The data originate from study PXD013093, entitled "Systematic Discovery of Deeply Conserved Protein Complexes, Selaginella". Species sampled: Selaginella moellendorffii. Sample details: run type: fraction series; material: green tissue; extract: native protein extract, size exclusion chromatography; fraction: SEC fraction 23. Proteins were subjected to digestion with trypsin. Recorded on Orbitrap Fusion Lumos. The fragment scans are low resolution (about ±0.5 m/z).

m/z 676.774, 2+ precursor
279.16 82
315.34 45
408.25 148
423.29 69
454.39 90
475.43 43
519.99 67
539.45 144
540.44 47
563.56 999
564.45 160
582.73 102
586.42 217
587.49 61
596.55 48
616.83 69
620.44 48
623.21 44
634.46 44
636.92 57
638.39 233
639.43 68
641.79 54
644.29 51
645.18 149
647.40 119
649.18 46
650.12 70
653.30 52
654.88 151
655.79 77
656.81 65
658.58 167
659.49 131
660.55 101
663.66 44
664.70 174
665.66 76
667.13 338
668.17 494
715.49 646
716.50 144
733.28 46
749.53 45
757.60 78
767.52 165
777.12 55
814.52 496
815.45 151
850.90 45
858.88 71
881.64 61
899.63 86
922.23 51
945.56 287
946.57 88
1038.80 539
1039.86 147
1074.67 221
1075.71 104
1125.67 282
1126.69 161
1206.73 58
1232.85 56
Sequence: YDEMVEYM[Oxidation]EK [99%]
Modifications: oxidation on M8; Chemical formula: C58H85N11O22S2; Calculated mass: 1351.5312 Da; Matched intensity: 43%; Backbone bonds with an ion: 7 of 9; From protein: 14-3-3 domain-containing protein (SELMODRAFT_229825, D8QPI4); Protein's organism: Selaginella moellendorffii; Neutral mass: 1351.533 Da
Matched peaks: 423.29 y3 | 586.42 y4 | 715.49 y5 | 814.52 y6 | 945.56 y7 | 1074.67 y8 | 279.16 b2 | 408.25 b3 | 539.45 b4 | 638.39 b5 | 767.52 b6 | 1206.73 b9 | 620.44 b5-H2O | 749.53 b6-H2O | 668.17 precursor-H2O²⁺ | 540.44 b4 iso1 | 587.49 y4 iso1 | 639.43 b5 iso1 | 716.50 y5 iso1 | 815.45 y6 iso1 | 946.57 y7 iso1 | 1075.71 y8 iso1